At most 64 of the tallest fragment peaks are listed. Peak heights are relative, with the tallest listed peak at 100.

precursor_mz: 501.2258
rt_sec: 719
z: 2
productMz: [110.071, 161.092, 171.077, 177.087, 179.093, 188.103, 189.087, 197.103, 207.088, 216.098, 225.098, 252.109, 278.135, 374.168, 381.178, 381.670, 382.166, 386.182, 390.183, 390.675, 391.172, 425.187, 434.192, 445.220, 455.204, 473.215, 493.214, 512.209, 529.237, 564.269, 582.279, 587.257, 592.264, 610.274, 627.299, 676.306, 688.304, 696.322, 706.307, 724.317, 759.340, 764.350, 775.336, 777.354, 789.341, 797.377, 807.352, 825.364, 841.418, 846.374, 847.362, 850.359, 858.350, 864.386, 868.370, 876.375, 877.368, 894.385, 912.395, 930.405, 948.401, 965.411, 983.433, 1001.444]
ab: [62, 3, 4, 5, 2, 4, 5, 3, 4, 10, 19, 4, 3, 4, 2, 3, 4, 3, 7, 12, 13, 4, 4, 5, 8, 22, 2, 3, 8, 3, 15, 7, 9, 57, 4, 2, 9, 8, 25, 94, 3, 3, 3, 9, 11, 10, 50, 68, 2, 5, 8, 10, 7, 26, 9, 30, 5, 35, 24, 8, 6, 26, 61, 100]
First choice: HSTFHNTSA
Reliability: confident, 99%
Protein's organism: Homo sapiens
Order not shown by the fragments: none
Peak annotations: 1001.444 precursor+, 724.317 b6+, 825.364 b7+, 110.071 H immonium, 610.274 b5+, 807.352 b7-H2O+, 894.385 b8-H2O+, 864.386 y8+, 706.307 b6-H2O+, 912.395 b8+, 473.215 b4+, 225.098 b2+, 582.279 a5+, 216.098 int NT, 777.354 y7+, 592.264 b5-H2O+, 455.204 b4-H2O+, 847.362 y8-NH3+, 696.322 a6+, 529.237 y5+, 846.374 y8-H2O+, 177.087 y2+, 189.087 int ST, 445.220 a4+, 252.109 int HN, 207.088 b2-H2O+, 188.103 int NT-CO, 374.168 y4-H2O+, 171.077 int ST-H2O, 161.092 int ST-CO, 512.209 y5-NH3+, 278.135 y3+, 197.103 a2+, 759.340 y7-H2O+, 386.182 int TFH, 676.306 y6+

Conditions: The sample was prepared from Homo sapiens. Sample details: material: primary tumor tissue (colon); clinical group: colorectal adenocarcinoma; extract: HLA class I peptides (W6/32 immunoprecipitation). No protease digestion was performed before the peptides were measured. Instrument used: Orbitrap Ascend.